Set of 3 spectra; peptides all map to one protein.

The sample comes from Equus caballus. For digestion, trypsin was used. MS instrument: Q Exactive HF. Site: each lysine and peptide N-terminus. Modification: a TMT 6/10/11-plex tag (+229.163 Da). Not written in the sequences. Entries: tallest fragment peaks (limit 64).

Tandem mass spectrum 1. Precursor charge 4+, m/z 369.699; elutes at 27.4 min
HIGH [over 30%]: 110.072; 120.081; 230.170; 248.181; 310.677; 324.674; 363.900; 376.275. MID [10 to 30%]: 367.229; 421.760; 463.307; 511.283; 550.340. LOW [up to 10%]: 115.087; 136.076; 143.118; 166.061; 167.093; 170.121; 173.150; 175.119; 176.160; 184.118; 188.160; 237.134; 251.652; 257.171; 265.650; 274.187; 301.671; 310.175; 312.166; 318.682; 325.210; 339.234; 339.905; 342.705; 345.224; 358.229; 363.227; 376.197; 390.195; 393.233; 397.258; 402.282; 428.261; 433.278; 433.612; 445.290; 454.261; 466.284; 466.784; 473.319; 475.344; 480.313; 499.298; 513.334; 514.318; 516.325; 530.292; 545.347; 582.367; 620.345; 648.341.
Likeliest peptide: HSGHMFSSK 0.99
Fragment annotation:
immonium H	110.072
immonium F	120.081
intact tag	230.170
y1	376.275
b4²⁺	324.674
b3	511.283
y2	463.307
y3	550.340
b1	367.229
b4	648.341
b2	454.261
b1²⁺	184.118
a4	620.345
b5²⁺	390.195
y2-H2O	445.290
a1	339.234

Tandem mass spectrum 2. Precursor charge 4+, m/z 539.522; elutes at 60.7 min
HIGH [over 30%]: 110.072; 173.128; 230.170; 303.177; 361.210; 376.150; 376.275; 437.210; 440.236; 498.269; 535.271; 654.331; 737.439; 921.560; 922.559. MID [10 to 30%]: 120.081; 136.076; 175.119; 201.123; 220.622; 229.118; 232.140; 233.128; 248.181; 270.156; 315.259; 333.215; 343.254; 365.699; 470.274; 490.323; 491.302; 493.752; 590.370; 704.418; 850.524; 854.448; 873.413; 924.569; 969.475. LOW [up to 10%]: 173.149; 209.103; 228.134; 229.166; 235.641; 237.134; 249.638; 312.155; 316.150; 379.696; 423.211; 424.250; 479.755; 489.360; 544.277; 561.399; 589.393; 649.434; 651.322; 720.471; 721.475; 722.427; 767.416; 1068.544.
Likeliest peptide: MHPYDLTVDSLDVHAGR 0.99
Fragment annotation:
b2	498.269
intact tag	230.170
immonium H	110.072
b5²⁺	437.210
b1	361.210
y4	440.236
precursor-NH3⁴⁺	535.271
y3	303.177
int(TV-CO)	173.128
y6	654.331
int(PYD)	376.150
y4²⁺	220.622
a2	470.274
int(TV)	201.123
y9	969.475
y8	854.448
y1	175.119
y2	232.140
a1	333.215
b5	873.413
immonium Y	136.076
b6²⁺	493.752
int(DL)	229.118
y5²⁺	270.156
y10	1068.544
int(HA)	209.103
int(VH)	237.134
int(TVD)	316.150
b4²⁺	379.696
b9²⁺	651.322
y7	767.416
y4-NH3	423.211
b7²⁺	544.277
b2²⁺	249.638

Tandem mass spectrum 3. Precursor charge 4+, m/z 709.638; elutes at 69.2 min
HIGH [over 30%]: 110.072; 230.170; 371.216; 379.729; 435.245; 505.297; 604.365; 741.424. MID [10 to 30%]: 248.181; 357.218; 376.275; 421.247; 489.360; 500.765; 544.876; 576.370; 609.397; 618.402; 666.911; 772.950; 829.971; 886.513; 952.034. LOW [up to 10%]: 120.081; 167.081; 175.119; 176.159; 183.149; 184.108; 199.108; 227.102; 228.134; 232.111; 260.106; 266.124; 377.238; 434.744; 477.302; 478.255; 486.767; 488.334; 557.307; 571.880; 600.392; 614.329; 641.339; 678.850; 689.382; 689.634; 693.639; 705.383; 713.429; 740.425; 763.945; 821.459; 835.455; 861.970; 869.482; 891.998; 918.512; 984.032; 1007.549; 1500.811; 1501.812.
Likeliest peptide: FQVHQMLNEM[+15.9949]DELKELK 0.99
Fragment annotation:
b5²⁺	435.245
immonium H	110.072
b3	604.365
b2	505.297
intact tag	230.170
b4²⁺	371.216
b4	741.424
y10-CH4SO²⁺	829.971
b6²⁺	500.765
y1	376.275
y11-CH4SO²⁺	886.513
y6²⁺	609.397
y7²⁺	666.911
y2	489.360
a3	576.370
y12-CH4SO²⁺	952.034
y3	618.402
y5²⁺	544.876
a4	713.429
b1	377.238
y4²⁺	488.334
int(HQ)	266.124
y10²⁺	861.970
b7²⁺	557.307
b5	869.482
b8²⁺	614.329
y3-H2O	600.392
y8²⁺	740.425
y11²⁺	918.512
immonium F	120.081
y12²⁺	984.032
b9²⁺	678.850
precursor-CH4SO⁴⁺	693.639
int(QM)	260.106
int(QV)	228.134
int(QM-CO)	232.111
a2	477.302
precursor-NH3⁴⁺	705.383

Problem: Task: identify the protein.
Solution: AMP deaminase (AMPD1, A0A9L0TJD4).

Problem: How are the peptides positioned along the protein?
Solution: FQVHQMLNEMDELKELK (271-287), MHPYDLTVDSLDVHAGR (350-366), HSGHMFSSK (518-526).

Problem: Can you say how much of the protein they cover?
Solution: Together they cover 43 out of 747 residues (6%).